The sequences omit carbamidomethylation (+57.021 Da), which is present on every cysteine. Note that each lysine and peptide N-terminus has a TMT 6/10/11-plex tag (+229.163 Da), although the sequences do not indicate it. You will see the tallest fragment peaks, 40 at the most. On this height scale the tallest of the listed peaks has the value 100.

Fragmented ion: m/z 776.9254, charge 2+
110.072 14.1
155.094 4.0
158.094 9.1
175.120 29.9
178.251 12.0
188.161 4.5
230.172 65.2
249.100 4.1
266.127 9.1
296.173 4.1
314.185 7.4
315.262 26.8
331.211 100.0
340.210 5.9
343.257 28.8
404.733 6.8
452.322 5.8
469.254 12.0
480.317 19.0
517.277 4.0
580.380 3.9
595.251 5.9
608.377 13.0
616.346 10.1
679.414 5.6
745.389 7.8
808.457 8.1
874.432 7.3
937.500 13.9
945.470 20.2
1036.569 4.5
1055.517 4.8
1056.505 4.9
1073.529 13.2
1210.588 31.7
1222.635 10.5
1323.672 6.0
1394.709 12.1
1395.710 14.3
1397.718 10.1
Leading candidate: IHQAEEVADGVR
Certainty: near certain
Molecular formula: C63[13C]4H110N19[15N]O22 | Calculated monoisotopic mass: 1551.8208 Da | Intensity explained: 84% | Backbone bonds with an ion: 9 of 11 | From protein: Heme chaperone HemW (Dhaf_4306, B8FUP1) | Neutral mass: 1551.836 Da
Assigned peaks: [(331.211, "y3"), (230.172, "tag ion"), (1210.588, "y11"), (175.120, "y1"), (343.257, "b1"), (315.262, "a1"), (945.470, "y9"), (480.317, "b2"), (110.072, "imm(H)"), (937.500, "b6"), (1073.529, "y10"), (608.377, "b3"), (469.254, "b6²⁺"), (1222.635, "b9"), (616.346, "y6"), (266.127, "int HQ"), (158.094, "y1-NH3"), (808.457, "b5"), (745.389, "y7"), (314.185, "y3-NH3"), (874.432, "y8"), (452.322, "a2"), (679.414, "b4"), (1056.505, "y10-NH3"), (1055.517, "y10-H2O"), (1036.569, "b7"), (517.277, "y5"), (580.380, "a3")]

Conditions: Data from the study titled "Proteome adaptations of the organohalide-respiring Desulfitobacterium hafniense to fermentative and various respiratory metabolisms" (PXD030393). Species: Desulfitobacterium hafniense DCB-2. Experimental condition: strain: DCB-2; material: cells; extract: OFF-Gel peptide fraction; fraction: 02. Digestion protease: trypsin. How were the spectra acquired? On Orbitrap Fusion Lumos, using HCD.